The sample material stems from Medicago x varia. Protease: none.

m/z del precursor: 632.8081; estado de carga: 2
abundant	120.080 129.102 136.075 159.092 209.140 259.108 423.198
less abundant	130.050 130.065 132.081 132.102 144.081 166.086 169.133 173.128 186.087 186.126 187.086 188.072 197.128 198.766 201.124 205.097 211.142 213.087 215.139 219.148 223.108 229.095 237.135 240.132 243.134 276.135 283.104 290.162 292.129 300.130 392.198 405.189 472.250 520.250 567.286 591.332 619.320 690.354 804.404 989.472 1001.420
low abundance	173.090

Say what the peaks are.
159.092 -> imm. W, 169.133 -> internal-PV-CO, 186.087 -> internal-AN, 197.128 -> internal-PV, 209.140 -> a2, 213.087 -> internal-DP, 229.095 -> internal-NN, 237.135 -> b2, 276.135 -> y2, 290.162 -> b3-H2O, 300.130 -> internal-ANN, 405.189 -> b4-H2O, 423.198 -> b4, 520.250 -> b5, 567.286 -> internal-PVANNA, 619.320 -> b6, 690.354 -> b7, 804.404 -> b8, 989.472 -> b10

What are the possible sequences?
  HVADPVANNAWA (99%)

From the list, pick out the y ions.
y2.

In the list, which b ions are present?
b2, b4, b5, b6, b7, b8 and b10.

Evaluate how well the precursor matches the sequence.
Expected m/z 632.8071; deviation +1.6 ppm.

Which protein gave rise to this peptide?
Chlorophyll a-b binding protein, chloroplastic (11434875, G7KEN2, Medicago truncatula), residues 245 to 256 (not unique: other genes encoding it, 2).